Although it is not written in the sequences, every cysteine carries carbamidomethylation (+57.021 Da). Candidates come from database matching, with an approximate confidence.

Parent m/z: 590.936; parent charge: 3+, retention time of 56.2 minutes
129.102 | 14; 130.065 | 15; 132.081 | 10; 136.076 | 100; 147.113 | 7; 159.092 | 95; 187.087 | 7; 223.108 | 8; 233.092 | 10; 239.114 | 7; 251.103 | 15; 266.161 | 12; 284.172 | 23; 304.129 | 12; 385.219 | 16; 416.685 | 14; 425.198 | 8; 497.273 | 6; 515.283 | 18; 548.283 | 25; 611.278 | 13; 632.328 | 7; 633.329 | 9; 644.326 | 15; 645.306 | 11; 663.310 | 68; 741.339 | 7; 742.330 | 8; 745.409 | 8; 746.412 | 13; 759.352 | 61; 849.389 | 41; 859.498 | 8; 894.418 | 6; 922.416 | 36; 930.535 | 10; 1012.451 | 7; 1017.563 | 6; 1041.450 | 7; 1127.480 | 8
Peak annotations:
ion	m/z
y1	147.113
y2	284.172
y3	385.219
y4	548.283
y5	663.310
y6	849.389
y6^2+	425.198
y7	1012.451
y8	1127.480
b5	515.283
b6	644.326
b7	759.352
b8	922.416
y1-H2O	129.102
y2-H2O	266.161
y6-NH3^2+	416.685
b5-H2O	497.273
b7-H2O	741.339
b7-NH3	742.330
a8	894.418
internal TH	239.114
Imm-Y	136.076
Imm-W	159.092
Possible peptides:
#1 KGESLEDYWDYTHK, 0.99
PTMs: none; Calculated mass: 1769.7897 Da; Matched intensity: 78%; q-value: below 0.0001; Order not fixed by the main ion series: K1-L5

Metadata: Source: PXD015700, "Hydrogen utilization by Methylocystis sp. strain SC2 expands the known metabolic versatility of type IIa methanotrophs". Sample origin: Methylocystis hydrogenophila. Experimental condition: strain: SC2; material: cells. Protease: trypsin. MS/MS acquired on Q Exactive.